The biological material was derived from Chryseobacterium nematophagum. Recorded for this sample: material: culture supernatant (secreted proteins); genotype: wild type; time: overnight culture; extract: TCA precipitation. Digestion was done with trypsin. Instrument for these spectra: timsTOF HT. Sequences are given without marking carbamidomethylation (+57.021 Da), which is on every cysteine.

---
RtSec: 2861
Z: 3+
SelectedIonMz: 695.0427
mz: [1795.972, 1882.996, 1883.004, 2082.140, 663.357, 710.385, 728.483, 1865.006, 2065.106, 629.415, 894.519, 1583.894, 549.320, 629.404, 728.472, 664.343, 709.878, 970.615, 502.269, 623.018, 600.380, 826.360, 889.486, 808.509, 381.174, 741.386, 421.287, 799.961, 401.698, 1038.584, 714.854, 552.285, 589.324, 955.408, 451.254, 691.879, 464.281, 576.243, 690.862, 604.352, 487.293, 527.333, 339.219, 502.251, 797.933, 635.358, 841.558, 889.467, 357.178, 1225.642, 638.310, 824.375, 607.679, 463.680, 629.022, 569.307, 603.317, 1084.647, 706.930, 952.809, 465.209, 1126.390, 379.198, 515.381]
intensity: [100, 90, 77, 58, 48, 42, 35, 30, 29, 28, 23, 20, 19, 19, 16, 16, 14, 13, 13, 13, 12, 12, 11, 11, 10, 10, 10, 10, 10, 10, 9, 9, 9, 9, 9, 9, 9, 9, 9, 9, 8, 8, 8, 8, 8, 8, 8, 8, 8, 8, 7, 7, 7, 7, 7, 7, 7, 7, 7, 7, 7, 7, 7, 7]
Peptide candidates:
- SLSPDGNSIQNEIVNVIRK (prob. 0.90)
PTMs: none
Theoretical neutral mass: 2082.1069 Da
Precursor mass error: -0.3 ppm
Share of listed intensity explained: 32%
Backbone bonds with an ion: 8 of 18
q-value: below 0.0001
Protein match: Serine protease (D1632_04990, A0A3M7LCP5)
Residues: 89-107
Organism: Chryseobacterium nematophagum
Peaks accounted for:
  629.404 y5
  728.483 y6
  841.558 y7
  421.287 y7²⁺
  970.615 y8
  1084.647 y9
  1583.894 y14
  1795.972 y16
  1882.996 y17
  889.486 y16-H2O²⁺
  1865.006 y17-H2O
  357.178 int. NEI